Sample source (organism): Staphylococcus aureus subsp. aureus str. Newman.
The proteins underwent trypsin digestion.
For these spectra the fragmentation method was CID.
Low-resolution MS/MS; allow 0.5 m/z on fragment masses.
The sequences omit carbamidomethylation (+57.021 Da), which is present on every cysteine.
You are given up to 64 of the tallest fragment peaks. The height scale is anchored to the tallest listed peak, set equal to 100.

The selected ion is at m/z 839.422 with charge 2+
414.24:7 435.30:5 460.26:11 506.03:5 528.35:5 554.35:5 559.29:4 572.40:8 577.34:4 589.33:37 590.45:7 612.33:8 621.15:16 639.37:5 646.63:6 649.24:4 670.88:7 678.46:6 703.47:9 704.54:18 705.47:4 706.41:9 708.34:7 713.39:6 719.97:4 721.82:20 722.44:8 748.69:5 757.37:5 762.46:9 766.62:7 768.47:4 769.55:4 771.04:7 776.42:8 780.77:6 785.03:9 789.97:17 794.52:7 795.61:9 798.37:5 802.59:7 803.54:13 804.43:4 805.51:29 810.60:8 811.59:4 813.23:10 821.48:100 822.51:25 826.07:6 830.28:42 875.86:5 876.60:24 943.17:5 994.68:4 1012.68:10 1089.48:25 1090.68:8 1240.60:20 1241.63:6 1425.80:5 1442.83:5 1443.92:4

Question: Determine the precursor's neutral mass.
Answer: 1676.829 Da, the result of (m/z minus 1.00728) times 2.

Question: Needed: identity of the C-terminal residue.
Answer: Arginine, written R.

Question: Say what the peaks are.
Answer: prec-H2O++ (830.28), y4 (589.33), y6 (805.51), b10 (1089.48), y7 (876.60), y12++ (721.82), y10 (1240.60), y5 (704.54), y13++ (789.97), y10++ (621.15), y3 (460.26), y8 (1012.68), y4-NH3 (572.40), b7 (802.59), y4 13C (590.45), y10 13C (1241.63), y11++ (678.46), y12-NH3 (1425.80), y12 (1442.83), b6-NH3 (649.24), y8-H2O (994.68), y5 13C (705.47), y12 13C (1443.92)

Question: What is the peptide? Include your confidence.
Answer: VK(+8.01)SDNNK(+8.01)ATDEFQR(+10.01)
Probability: 99%
Other contenders: none